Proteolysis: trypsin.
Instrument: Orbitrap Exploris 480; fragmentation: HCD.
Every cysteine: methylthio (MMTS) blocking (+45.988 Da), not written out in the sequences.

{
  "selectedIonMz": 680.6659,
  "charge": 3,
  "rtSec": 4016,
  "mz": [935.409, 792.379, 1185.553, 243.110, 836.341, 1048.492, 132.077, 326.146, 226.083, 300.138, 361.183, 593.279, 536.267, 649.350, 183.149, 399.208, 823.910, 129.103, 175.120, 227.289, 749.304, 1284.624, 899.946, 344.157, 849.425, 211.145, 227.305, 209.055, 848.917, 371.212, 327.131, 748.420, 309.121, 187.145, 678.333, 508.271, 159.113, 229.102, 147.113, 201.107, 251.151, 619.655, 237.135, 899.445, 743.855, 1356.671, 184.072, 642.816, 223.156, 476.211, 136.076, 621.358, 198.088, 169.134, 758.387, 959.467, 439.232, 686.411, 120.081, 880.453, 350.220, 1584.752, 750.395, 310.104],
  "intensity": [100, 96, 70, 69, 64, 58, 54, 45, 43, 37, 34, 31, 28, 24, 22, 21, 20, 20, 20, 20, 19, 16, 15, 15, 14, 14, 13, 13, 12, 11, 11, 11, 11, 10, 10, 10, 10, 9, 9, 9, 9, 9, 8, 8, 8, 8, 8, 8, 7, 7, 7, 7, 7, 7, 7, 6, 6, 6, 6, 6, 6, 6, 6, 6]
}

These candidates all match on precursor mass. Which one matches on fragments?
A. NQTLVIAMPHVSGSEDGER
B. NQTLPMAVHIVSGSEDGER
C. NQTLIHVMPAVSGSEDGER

B
Per candidate, the matched b and y ions number 11 for A, 18 for B and 11 for C.

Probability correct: 0.99
Fragment ions: y1 (175.120), y3 (361.183), y4 (476.211), y7 (749.304), y8 (836.341), y9 (935.409), y10 (1048.492), y11 (1185.553), y11²⁺ (593.279), y12 (1284.624), y12²⁺ (642.816), y13²⁺ (678.333), y14²⁺ (743.855), y15²⁺ (792.379), y16²⁺ (848.917), y17²⁺ (899.445), b2 (243.110), b3 (344.157), b2-NH3 (226.083), b3-H2O (326.146), b3-NH3 (327.131), b4-H2O (439.232), int(LP-CO) (183.149), int(PM-CO) (201.107), int(LP) (211.145), int(HI-CO) (223.156), int(PM) (229.102), int(VH) (237.135), int(HI) (251.151), int(PMA) (300.138), int(VHI) (350.220), int(PMAV) (399.208), int(PMAVH) (536.267), int(PMAVHI) (649.350), y16²⁺+i (849.425), y17²⁺+i (899.946)